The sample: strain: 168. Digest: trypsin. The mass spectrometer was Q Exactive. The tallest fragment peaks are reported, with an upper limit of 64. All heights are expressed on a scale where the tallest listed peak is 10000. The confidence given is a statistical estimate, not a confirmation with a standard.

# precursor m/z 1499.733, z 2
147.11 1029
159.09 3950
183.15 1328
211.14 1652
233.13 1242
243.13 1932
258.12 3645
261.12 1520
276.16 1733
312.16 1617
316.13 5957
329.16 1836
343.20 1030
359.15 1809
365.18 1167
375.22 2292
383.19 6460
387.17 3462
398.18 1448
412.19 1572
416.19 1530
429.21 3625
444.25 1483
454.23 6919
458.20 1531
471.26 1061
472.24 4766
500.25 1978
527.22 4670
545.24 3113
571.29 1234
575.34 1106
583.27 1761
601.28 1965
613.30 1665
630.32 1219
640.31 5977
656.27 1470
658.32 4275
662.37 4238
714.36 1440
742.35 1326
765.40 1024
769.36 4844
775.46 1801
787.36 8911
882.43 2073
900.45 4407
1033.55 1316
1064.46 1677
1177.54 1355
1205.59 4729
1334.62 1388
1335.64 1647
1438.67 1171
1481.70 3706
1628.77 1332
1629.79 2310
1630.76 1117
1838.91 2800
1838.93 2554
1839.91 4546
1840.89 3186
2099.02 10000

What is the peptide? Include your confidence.
ELSAAWELPYPIFFEGDEEISSLVEK - 99%

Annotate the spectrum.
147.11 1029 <y1>
159.09 3950 <imm W>
183.15 1328 <internal LP-CO>
211.14 1652 <internal LP>
233.13 1242 <internal PY-CO>
243.13 1932 <b2>
258.12 3645 <internal AW>
261.12 1520 <internal PY>
276.16 1733 <y2>
312.16 1617 <b3-H2O>
316.13 5957 <internal WE>
329.16 1836 <internal AAW>
343.20 1030 <internal LSAA>
359.15 1809 <n/a>
365.18 1167 <n/a>
375.22 2292 <y3>
383.19 6460 <b4-H2O>
387.17 3462 <internal AWE>
398.18 1448 <n/a>
412.19 1572 <n/a>
416.19 1530 <internal SAAW>
429.21 3625 <internal WEL>
444.25 1483 <a5>
454.23 6919 <b5-H2O>
458.20 1531 <internal AAWE>
471.26 1061 <internal LPYP>
472.24 4766 <b5>
500.25 1978 <internal AWEL>
527.22 4670 <n/a>
545.24 3113 <n/a>
571.29 1234 <n/a>
575.34 1106 <y5>
583.27 1761 <n/a>
601.28 1965 <n/a>
613.30 1665 <n/a>
630.32 1219 <n/a>
640.31 5977 <b6-H2O>
656.27 1470 <n/a>
658.32 4275 <b6>
662.37 4238 <y6>
714.36 1440 <n/a>
742.35 1326 <n/a>
765.40 1024 <internal PYPIFF>
769.36 4844 <b7-H2O>
775.46 1801 <y7>
787.36 8911 <b7>
882.43 2073 <b8-H2O>
900.45 4407 <b8>
1033.55 1316 <n/a>
1064.46 1677 <n/a>
1177.54 1355 <n/a>
1205.59 4729 <y11>
1334.62 1388 <n/a>
1335.64 1647 <n/a>
1438.67 1171 <n/a>
1481.70 3706 <y13>
1628.77 1332 <y14>
1629.79 2310 <y14 M+1>
1630.76 1117 <n/a>
1838.91 2800 <y16>
1838.93 2554 <n/a>
1839.91 4546 <y16 M+1>
1840.89 3186 <n/a>
2099.02 10000 <y18>

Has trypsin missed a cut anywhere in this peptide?
No missed cleavages.

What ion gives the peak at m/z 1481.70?
For m/z 1481.70, the assignment is y13: the last 13 residues (FEGDEEISSLVEK), charge 1+.

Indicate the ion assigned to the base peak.
m/z 2099.02 corresponds to y18, i.e. the last 18 residues (PYPIFFEGDEEISSLVEK), charge 1+.

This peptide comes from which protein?
Probable ATP-dependent helicase YpvA (ypvA, P50831), residues 507 to 532.